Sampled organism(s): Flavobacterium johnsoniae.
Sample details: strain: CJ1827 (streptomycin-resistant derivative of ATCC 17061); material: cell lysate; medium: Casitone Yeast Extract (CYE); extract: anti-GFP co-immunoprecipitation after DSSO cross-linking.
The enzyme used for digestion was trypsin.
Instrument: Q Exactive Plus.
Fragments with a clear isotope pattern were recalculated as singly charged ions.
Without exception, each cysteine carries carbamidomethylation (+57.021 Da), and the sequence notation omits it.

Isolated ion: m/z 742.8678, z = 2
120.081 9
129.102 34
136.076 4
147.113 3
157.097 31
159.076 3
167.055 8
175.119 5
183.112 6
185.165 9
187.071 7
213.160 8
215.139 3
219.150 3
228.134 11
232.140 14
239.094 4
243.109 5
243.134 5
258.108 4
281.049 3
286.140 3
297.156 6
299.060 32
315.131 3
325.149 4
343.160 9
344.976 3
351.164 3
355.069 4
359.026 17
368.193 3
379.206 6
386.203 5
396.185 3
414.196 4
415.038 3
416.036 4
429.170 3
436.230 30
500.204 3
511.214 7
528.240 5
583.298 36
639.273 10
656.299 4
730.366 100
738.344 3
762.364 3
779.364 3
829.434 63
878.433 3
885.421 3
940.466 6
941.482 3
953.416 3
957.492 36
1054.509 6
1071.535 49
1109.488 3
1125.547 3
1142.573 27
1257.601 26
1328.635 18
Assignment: GVADANQVFFGFGR (prob. 0.99)
Formula: C68H97N19O19 | Calculated monoisotopic mass: 1483.7208 Da | Intensity explained: 79% | Backbone bonds with an ion: 12 of 13 | Protein match: TonB-dependent Receptor Plug Domain (SAMN05444388_10978, A0A1M5S0F2) | Protein's organism: Flavobacterium johnsoniae | Precursor neutral mass: 1483.721 Da
Fragment annotation: 120.081 is immonium F; 129.102 is a2; 157.097 is b2; 159.076 is AD-CO internal; 175.119 is y1; 187.071 is AD internal; 228.134 is b3; 232.140 is y2; 243.109 is NQ internal; 258.108 is ADA internal; 286.140 is VAD internal; 325.149 is b4-H2O; 343.160 is b4; 379.206 is y3; 386.203 is a5; 396.185 is b5-H2O; 414.196 is b5; 429.170 is DANQ internal; 436.230 is y4; 511.214 is b6-NH3; 528.240 is b6; 583.298 is y5; 639.273 is b7-NH3; 656.299 is b7; 730.366 is y6; 738.344 is b8-NH3; 829.434 is y7; 940.466 is y8-NH3; 957.492 is y8; 1054.509 is y9-NH3; 1071.535 is y9; 1125.547 is y10-NH3; 1142.573 is y10; 1257.601 is y11; 1328.635 is y12